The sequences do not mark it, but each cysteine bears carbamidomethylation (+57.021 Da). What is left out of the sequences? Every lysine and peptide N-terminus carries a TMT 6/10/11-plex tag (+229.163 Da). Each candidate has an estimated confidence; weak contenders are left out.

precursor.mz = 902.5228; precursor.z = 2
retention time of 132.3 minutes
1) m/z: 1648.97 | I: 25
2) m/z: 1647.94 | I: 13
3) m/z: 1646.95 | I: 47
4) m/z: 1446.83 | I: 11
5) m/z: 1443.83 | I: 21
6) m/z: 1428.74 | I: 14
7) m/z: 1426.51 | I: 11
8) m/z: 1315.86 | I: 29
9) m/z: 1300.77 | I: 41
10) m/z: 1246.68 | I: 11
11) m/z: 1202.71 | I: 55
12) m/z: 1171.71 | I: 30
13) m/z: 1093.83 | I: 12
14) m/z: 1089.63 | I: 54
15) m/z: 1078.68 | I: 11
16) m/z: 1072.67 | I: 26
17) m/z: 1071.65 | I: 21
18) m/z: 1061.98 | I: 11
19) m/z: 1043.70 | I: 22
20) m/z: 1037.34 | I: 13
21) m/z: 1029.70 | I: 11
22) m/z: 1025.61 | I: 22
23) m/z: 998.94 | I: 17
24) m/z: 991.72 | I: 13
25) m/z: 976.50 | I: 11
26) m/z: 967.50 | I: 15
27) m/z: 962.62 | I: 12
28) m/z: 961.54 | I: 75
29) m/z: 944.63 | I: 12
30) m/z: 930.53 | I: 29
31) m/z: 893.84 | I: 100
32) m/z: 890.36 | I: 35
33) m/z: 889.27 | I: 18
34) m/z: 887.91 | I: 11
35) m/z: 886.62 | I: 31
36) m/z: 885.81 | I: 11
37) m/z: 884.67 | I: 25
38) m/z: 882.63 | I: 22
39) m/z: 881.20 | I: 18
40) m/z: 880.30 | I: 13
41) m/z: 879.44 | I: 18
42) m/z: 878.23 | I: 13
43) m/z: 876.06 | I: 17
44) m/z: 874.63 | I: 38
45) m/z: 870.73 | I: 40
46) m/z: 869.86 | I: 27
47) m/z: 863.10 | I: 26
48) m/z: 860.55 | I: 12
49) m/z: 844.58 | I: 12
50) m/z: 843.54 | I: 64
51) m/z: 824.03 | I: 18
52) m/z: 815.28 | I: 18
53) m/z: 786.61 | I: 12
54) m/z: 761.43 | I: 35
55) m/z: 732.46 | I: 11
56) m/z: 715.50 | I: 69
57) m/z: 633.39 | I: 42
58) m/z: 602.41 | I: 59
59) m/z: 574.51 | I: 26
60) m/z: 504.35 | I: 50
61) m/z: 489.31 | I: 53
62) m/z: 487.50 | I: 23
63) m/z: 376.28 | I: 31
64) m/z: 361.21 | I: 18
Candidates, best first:
- MQLLQSLQEQK: 0.99
Molecular formula: C73[13C]8H140N18[15N]2O23S | Mass error: -1.1 ppm | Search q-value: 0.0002 | Protein's organism: Homo sapiens | Observed mass: 1803.031 Da | Order taken from the database: none
Fragment assignments: 893.84 is prec-H2O^2+, 961.54 is y6, 715.50 is b4, 843.54 is b5, 602.41 is b3, 1202.71 is y8, 1089.63 is y7, 489.31 is b2, 504.35 is y2, 633.39 is y3, 1300.77 is b9, 874.63 is y5, 761.43 is y4, 376.28 is y1, 1171.71 is b8, 1315.86 is y9, 930.53 is b6, 574.51 is a3, 1025.61 is b7-H2O, 1043.70 is b7, 1443.83 is y10, 1071.65 is y7-H2O, 361.21 is b1, 1428.74 is b10, 844.58 is b5 iso1, 962.62 is y6 iso1

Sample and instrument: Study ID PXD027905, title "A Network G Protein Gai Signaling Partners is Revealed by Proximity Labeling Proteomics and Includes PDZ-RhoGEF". Organism of origin: Homo sapiens. Digestion enzyme: trypsin. Note that the data were acquired on Orbitrap Fusion with CID fragmentation. Fragments were measured at unit resolution, so match them within 0.5 m/z.